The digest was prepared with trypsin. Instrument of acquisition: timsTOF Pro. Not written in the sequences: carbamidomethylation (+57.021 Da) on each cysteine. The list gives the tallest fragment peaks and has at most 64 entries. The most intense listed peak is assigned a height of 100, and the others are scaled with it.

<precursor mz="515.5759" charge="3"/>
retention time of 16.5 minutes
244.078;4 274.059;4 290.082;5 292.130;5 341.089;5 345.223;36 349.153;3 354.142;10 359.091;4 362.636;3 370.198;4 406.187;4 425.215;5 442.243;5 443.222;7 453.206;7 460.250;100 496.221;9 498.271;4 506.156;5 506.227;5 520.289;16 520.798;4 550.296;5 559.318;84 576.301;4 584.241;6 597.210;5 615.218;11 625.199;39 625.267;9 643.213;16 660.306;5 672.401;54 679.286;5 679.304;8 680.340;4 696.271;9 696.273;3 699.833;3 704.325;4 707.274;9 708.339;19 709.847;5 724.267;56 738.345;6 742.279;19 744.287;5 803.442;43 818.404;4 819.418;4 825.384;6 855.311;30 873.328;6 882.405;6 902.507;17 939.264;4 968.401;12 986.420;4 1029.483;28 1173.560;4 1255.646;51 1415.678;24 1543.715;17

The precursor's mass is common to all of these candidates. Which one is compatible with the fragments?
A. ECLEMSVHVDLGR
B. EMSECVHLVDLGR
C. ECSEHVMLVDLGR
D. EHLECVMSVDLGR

The answer is C.

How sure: secure
Interpreted peaks: y4 (460.250); y5 (559.318); b6-18 (724.267); y6 (672.401); y11 (1255.646); y7 (803.442); b5-18 (625.199); y3 (345.223); b7-18 (855.311); y12 (1415.678); b6 (742.279); y12^2 (708.339); y8 (902.507); y9^2 (520.289); b5 (643.213); b8-18 (968.401); a5 (615.218); int. SEH (354.142); int. SEHV (453.206); y4-17 (443.222); b7 (873.328); b4 (506.156); y4-18 (442.243); b2 (290.082); b8 (986.420); y10-17^2 (576.301); b6-18^2 (362.636); y12-17^2 (699.833)
Likely also present: FGSLEAM(ox)MK/2 at m/z 515.24, with b3 (292.130); y4 (496.221); y5 (625.267); y7 (825.384); y8 (882.405)